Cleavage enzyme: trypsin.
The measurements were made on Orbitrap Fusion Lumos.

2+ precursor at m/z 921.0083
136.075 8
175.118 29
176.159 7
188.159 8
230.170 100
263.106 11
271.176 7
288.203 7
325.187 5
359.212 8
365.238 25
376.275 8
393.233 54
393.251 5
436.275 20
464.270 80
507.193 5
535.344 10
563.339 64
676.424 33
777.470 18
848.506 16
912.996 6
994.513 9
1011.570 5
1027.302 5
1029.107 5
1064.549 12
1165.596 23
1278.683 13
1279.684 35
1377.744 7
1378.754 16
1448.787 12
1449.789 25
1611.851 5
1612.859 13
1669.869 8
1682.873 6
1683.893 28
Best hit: (+229.16)-YAVITAYNGGAGSVLR (confident, 99%)
Precursor error: -1.4 ppm; Intensity explained: 71%; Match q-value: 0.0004; Order taken from the database: N8-V14
Fragment assignments: {"y1 +R": 175.118, "y2 +L": 288.203, "y11": 1064.549, "y12 +T": 1165.596, "y13 +I": 1278.683, "y14 +V": 1377.744, "y15 +A": 1448.787, "b1 +(+229.16)-Y": 393.233, "b2 +A": 464.270, "b3 +V": 563.339, "b4 +I": 676.424, "b5 +T": 777.470, "b6 +A": 848.506, "b7 +Y": 1011.570, "y2-NH3": 271.176, "a1": 365.238, "a2": 436.275, "a3": 535.344, "Imm-Y": 136.075, "cleaved tag": 230.170}